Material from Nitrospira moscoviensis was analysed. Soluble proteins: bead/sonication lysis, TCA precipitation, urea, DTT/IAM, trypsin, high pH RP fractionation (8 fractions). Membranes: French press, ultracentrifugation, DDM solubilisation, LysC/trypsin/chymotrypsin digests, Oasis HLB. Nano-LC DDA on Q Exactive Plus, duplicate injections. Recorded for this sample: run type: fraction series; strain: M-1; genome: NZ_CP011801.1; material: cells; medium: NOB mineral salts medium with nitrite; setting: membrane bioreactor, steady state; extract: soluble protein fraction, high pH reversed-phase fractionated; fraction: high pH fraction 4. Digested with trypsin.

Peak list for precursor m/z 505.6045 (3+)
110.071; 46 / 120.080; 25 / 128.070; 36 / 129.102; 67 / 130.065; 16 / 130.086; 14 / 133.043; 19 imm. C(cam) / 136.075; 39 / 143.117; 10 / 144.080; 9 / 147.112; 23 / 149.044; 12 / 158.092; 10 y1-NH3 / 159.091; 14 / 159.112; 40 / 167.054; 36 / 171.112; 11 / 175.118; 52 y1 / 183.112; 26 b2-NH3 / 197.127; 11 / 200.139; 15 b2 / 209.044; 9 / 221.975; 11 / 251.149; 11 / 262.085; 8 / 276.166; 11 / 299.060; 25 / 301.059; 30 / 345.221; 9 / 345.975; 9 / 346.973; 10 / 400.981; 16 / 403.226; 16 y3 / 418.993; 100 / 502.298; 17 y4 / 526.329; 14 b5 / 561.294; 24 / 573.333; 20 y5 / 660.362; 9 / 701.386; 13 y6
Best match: AKNLVGC(cam)AQAVVER, probability 0.99
Monoisotopic mass: 1513.8035 Da
Cleavages seen: 7 of 13
Taxon: Nitrospira moscoviensis
Order taken from the database: A1-K2, N3-V5, G6-A8, V12-E13